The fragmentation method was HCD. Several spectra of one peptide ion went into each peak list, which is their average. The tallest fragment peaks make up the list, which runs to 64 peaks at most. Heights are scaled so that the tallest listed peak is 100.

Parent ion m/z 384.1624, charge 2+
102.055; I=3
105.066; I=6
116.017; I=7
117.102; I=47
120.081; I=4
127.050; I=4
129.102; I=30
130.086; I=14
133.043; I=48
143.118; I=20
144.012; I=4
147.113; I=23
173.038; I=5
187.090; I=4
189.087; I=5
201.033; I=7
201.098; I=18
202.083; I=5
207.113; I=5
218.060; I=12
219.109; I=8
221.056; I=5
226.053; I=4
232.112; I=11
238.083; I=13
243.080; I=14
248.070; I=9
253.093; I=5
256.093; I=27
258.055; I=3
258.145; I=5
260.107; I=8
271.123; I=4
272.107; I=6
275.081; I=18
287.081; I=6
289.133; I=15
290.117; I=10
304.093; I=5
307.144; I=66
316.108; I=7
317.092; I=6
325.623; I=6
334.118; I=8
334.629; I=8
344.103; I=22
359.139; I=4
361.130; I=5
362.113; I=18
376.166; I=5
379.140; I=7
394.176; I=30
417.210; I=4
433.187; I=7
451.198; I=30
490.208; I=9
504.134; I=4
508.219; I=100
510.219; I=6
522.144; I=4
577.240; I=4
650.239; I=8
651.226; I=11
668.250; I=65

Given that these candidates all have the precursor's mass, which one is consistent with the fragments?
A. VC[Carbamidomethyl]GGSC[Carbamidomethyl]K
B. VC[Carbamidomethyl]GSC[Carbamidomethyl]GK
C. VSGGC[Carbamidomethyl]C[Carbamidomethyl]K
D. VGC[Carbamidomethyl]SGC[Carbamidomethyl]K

VC[Carbamidomethyl]GGSC[Carbamidomethyl]K, candidate A.

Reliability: 99%
Matched peaks:
y1 147.11
y2 307.14
y3 394.18
y4 451.20
y5 508.22
y6 668.25
y6^2 334.63
b2 260.11
y1-H2O 129.10
y1-NH3 130.09
y2-NH3 290.12
y3-H2O 376.17
y4-H2O 433.19
y5-H2O 490.21
y6-H2O 650.24
y6-NH3 651.23
y6-H2O^2 325.62
a2 232.11
a3 289.13
int GGS 202.08
int C[Carbamidomethyl]G 218.06
int SC[Carbamidomethyl] 248.07
int C[Carbamidomethyl]GG 275.08
int C[Carbamidomethyl]GGS 362.11
C(cam) immonium 133.04